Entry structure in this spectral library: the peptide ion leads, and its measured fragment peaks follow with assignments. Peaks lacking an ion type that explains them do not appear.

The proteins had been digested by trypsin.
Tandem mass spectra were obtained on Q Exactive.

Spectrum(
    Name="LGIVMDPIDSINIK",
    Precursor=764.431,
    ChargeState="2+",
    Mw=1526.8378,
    mz_values=[129.102,130.087,143.118,147.113,171.113,185.165,203.121,213.160,231.117,270.181,284.198,326.171,346.142,355.271,357.216,374.240,383.267,450.266,574.357,640.331,689.382,899.521,1014.550,1145.587,1244.662],
    intensity_values=[24,11,19,18,36,21,13,17,11,26,91,22,15,23,12,33,15,11,30,13,22,100,45,48,21],
    annotation=["y1-H2O","y1-NH3","a2","y1","b2","int(IV-CO)","int(VM-CO)","int(IV)","int(VM)","int(GIV)","b3","int(DPI)","int(VMD)","a4","y3-NH3","y3","b4","y8++","y5","int(PIDSIN)","y6","y8","y9","y10","y11"]
)
Confidence: 0.99

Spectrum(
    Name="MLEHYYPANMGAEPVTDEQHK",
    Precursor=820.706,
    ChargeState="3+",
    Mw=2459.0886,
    mz_values=[101.071,102.056,104.053,110.072,129.103,136.076,147.113,169.098,169.134,197.129,217.082,283.141,284.171,477.239,511.231,541.274,560.248,654.274,656.299,674.296,757.342,837.361,856.416,953.468,1005.448,1119.494,1210.568],
    intensity_values=[13,10,26,29,21,21,19,11,28,17,12,23,15,35,11,11,18,12,12,25,33,49,15,100,17,33,15],
    annotation=["Imm-Q","Imm-E","Imm-M","Imm-H","y1-H2O","Imm-Y","y1","int(PA)","int(PV-CO)","int(PV)","int(TD)","int(PAN)","y2","y8++","b4","y4","b9++","b11++","y5","b5","y6","b6","y7","y8","b8","b9","y11"]
)
Confidence: 0.99

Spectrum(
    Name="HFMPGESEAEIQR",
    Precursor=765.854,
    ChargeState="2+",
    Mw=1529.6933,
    mz_values=[110.072,120.081,175.119,257.140,285.135,398.165,416.176,416.262,558.270,616.343,623.791,832.417,1018.484,1098.509,1115.534,1228.565,1246.575,1393.645],
    intensity_values=[49,4,22,49,85,85,20,6,13,8,4,9,10,4,100,4,49,17],
    annotation=["Imm-H","Imm-F","y1","a2","b2","b3-H2O","b3","y3","y10++","y5","y11++","y7","y9","y10-NH3","y10","y11-H2O","y11","y12"]
)
Confidence: 0.99

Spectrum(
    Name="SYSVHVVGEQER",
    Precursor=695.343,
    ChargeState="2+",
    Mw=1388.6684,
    mz_values=[101.071,110.072,136.076,175.119,209.140,223.108,237.135,251.103,315.130,320.124,324.169,336.204,338.135,419.195,423.237,432.220,477.244,526.776,546.267,570.299,574.263,618.285,645.335,673.328,717.353,816.421,953.480,1052.547,1139.581],
    intensity_values=[14,60,16,28,21,41,31,30,7,36,12,8,28,10,6,12,47,6,18,9,31,47,6,16,100,79,69,7,14],
    annotation=["Imm-Q","Imm-H","Imm-Y","y1","int(VH-CO)","a2","int(VH)","b2","int(GEQ)","b3-H2O","int(SVH)","int(VHV)","b3","b4-H2O","int(SVHV)","y3","y8++","y9++","a5","y10++","b5","y5","a6","b6","y6","y7","y8","y9","y10"]
)
Confidence: 0.99

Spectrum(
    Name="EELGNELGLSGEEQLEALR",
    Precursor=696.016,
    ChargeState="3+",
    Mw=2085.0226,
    mz_values=[102.055,175.119,231.097,241.081,259.092,288.203,300.155,314.171,359.241,413.239,488.283,601.368,654.275,672.282,729.428,858.469,987.505,1044.535,1131.566],
    intensity_values=[52,87,26,30,38,23,45,100,61,48,83,82,40,27,65,62,23,74,70],
    annotation=["a1","y1","a2","b2-H2O","b2","y2","int(ELG)","int(LEA)","y3","int(ELGL)","y4","y5","b6-H2O","b6","y6","y7","y8","y9","y10"]
)
Confidence: 0.99